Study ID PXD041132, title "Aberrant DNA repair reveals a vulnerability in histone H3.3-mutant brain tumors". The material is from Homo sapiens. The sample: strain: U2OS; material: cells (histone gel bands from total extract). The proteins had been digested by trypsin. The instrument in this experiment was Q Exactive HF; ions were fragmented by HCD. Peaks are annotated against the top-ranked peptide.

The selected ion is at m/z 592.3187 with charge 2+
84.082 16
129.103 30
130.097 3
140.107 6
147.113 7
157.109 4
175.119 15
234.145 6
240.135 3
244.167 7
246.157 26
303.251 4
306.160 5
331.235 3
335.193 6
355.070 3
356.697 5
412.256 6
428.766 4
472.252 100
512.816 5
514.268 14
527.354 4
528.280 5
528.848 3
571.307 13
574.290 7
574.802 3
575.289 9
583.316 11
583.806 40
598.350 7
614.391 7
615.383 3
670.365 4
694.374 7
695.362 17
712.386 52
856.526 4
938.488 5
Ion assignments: y1-H2O+ at 157.109 | y1+ at 175.119 | y2+ at 246.157 | b7++ at 356.697 | y4+ at 472.252 | y10++ at 514.268 | prec-H2O++ at 583.316 | prec-NH3++ at 583.806 | b7-H2O+ at 694.374 | b7-NH3+ at 695.362 | b7+ at 712.386 | b9+ at 938.488
Best candidate: RRGVGADPEAR
Estimated confidence: high
Chemical formula: C47H82N20O16
Monoisotopic mass: 1182.6218 Da
Precursor mass error: +0.9 ppm
Intensity explained: 62%
Bond coverage: 4 of 10
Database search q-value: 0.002
Observed mass: 1182.623 Da